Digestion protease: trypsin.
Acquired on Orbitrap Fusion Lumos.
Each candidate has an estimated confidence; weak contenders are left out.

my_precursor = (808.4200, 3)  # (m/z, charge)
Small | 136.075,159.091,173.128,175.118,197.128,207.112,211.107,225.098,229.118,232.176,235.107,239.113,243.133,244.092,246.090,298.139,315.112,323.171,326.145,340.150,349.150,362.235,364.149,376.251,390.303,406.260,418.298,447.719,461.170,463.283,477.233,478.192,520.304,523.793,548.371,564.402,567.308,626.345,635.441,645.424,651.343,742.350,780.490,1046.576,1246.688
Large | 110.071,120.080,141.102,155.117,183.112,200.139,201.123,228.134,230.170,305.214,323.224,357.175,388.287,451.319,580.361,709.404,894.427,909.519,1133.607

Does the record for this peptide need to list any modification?
Yes; a TMTpro tag on K18.

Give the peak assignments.
451.32 is y1, 580.36 is y2, 709.40 is y3, 909.52 is y5, 1046.58 is y6, 523.79 is y6++, 1133.61 is y7, 567.31 is y7++, 1246.69 is y8, 228.13 is b2, 357.18 is b3, 211.11 is b2-NH3, 340.15 is b3-NH3, 200.14 is a2, 173.13 is internal LS-CO, 183.11 is internal LS-H2O, 201.12 is internal LS, 207.11 is internal SF-CO, 225.10 is internal SH, 229.12 is internal EV, 235.11 is internal SF, 239.11 is internal HT, 243.13 is internal IE, 246.09 is internal MN, 326.15 is internal SHT, 349.15 is internal NSF, 364.15 is internal SFE, 477.23 is internal SFEL, 478.19 is internal NSFE, 110.07 is imm. H, 120.08 is imm. F, 305.21 is tag ion

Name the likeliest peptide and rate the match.
NIEVMNSFELLSHTVEEK(tmtpro)
Posterior probability: 99%

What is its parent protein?
COP9 signalosome complex subunit 6 (Cops6, O88545), residues 77 to 94.